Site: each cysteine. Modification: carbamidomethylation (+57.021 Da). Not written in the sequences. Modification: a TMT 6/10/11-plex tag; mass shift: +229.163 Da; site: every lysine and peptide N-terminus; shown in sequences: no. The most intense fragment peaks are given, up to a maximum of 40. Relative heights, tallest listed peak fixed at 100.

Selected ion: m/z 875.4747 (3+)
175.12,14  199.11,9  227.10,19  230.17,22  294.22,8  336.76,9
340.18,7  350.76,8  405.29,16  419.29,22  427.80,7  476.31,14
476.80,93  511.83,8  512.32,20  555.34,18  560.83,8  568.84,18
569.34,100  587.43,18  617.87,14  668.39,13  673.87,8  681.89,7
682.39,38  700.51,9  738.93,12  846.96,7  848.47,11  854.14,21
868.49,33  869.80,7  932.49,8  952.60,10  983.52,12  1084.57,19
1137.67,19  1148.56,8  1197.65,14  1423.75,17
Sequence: KIHN[Deamidated]ANPELTDGQIQAM[Oxidation]LR
Reliability: 98%
Elemental formula: C107[13C]8H192N30[15N]2O35S
Precursor mass error: -5.1 ppm
Intensity explained: 83%
Cleavages seen: 11 of 18
Source protein: Acetyl-CoA carboxylase 1 (Acaca, Q5SWU9)
Location: 2230-2248
Assignments:
mz,ion
175.12,y1
932.49,y8
1148.56,y10
587.43,b1
294.22,b1++
700.51,b2
350.76,b2++
419.29,b3++
952.60,b4
476.80,b4++
512.32,b5++
1137.67,b6
569.34,b6++
617.87,b7++
682.39,b8++
738.93,b9++
846.96,b11++
868.49,y8-CH4SO
983.52,y9-CH4SO
1084.57,y10-CH4SO
1197.65,y11-CH4SO
1423.75,y13-CH4SO
560.83,b6-NH3++
673.87,b8-NH3++
854.14,precursor-CH4SO+++
869.80,precursor-NH3+++
199.11,int PE-CO
227.10,int PE
340.18,int PEL
230.17,whole tag

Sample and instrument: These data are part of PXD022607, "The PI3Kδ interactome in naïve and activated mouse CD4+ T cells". Sampled organism(s): Mus musculus. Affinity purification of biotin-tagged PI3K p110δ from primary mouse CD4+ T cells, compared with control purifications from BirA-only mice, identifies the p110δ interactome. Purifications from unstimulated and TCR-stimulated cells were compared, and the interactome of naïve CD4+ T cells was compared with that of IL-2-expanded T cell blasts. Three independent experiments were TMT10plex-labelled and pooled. Sample details: material: CD4+ T cell blasts; extract: streptavidin affinity purification; mixed: p110δ-AviTag vs control pull-down, unstimulated vs TCR-stimulated. Peptides were produced with trypsin as the protease. Instrument: Q Exactive Plus, HCD.